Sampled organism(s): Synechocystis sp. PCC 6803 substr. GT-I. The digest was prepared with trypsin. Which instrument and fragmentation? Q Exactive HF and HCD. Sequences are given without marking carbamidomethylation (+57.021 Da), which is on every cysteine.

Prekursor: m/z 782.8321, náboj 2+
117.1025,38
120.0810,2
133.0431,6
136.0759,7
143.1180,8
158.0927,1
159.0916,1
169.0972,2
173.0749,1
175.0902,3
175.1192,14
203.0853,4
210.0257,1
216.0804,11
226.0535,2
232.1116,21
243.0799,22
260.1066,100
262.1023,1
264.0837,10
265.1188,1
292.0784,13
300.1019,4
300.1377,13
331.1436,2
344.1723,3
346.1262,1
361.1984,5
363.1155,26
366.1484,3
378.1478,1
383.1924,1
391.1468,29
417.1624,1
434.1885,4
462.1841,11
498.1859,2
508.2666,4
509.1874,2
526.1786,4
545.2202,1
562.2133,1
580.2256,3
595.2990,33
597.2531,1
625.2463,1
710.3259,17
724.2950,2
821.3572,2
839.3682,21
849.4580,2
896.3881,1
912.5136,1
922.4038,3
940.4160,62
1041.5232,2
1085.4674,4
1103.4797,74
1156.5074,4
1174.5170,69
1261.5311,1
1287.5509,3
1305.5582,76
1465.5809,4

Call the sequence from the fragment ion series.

Precursor: m/z 782.8321; charge: 2+; neutral mass: 1563.650 Da.

Series: y; read from: C-terminus; start: water plus a proton (19.018):
y1 175.1192: +156.1014 = R
y2 361.1984: +186.0792 = W
y3 508.2666: +147.0682 = F
y4 595.2990: +87.0324 = S
y5 710.3259: +115.0269 = D
y6 839.3682: +129.0423 = E
y7 940.4160: +101.0478 = T
y8 1103.4797: +163.0637 = Y
y9 1174.5170: +71.0373 = A
y10 1305.5582: +131.0412 = M
y11 1465.5809: +160.0227 = C(+57.02)
Last y ion to whole peptide (MH+): 99.08 = V

b ions read from the N-terminal end; the starting point is a proton (1.007):
b2 260.1066: +259.0993 = a gap (could be C(+57.02) + V, or M + Q, in either order)
b3 391.1468: +131.0402 = M
b4 462.1841: +71.0373 = A
b5 625.2463: +163.0622 = Y

The matching peptide is VCMAYTEDSFWR; 1563.649 Da is its calculated mass.

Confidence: firm
Peak identities: y1 175.1192 | y2 361.1984 | y3 508.2666 | y4 595.2990 | y5 710.3259 | y6 839.3682 | y7 940.4160 | y8 1103.4797 | y9 1174.5170 | y10 1305.5582 | y11 1465.5809 | b2 260.1066 | b3 391.1468 | b4 462.1841 | b5 625.2463 | y1-NH3 158.0927 | y2-NH3 344.1723 | y6-H2O 821.3572 | y7-H2O 922.4038 | y8-H2O 1085.4674 | y9-H2O 1156.5074 | y10-H2O 1287.5509 | y11-H2O^2 724.2950 | a2 232.1116 | a4 434.1885 | a5 597.2531 | int(MA-CO) 175.0902 | int(MA) 203.0853 | int(CM-CO) 264.0837 | int(YT) 265.1188 | int(CM) 292.0784 | int(TED) 346.1262 | int(CMA) 363.1155 | int(MAY) 366.1484 | int(YTED) 509.1874 | int(CMAY) 526.1786 | imm. F 120.0810 | imm. C(cam) 133.0431 | imm. Y 136.0759 | imm. W 159.0916